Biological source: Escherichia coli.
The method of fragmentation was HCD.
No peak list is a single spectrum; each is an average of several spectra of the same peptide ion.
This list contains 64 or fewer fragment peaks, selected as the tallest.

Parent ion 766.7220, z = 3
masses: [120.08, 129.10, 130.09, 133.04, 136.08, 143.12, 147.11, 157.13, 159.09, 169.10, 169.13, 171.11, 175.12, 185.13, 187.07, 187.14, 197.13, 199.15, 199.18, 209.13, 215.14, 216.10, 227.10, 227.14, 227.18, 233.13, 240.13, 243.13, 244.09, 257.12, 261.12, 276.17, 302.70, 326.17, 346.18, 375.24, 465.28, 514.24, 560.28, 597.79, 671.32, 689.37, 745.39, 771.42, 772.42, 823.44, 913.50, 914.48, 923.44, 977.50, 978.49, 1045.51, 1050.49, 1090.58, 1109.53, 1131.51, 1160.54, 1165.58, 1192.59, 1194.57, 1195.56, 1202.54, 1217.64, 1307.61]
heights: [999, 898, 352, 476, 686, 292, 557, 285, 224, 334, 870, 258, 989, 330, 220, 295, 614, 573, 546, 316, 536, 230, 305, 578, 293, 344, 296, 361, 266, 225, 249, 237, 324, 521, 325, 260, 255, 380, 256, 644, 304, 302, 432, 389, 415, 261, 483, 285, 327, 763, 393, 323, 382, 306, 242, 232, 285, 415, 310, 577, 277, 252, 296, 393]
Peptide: VLATDYKISFDNNQWQVTR, good
Mods: none | Calculated monoisotopic mass: 2297.1440 Da | Share of listed intensity explained: 18% | Protein match: Flagellar hook-associated protein 1 (flgK, P33235) | Position in protein: 357-375
Assignments: imm. F (120.08), imm. Y (136.08), imm. W (159.09), y1 (175.12), y2 (276.17), y3 (375.24), y5 (689.37), y8 (1045.51), y9 (1160.54), y10 (1307.61)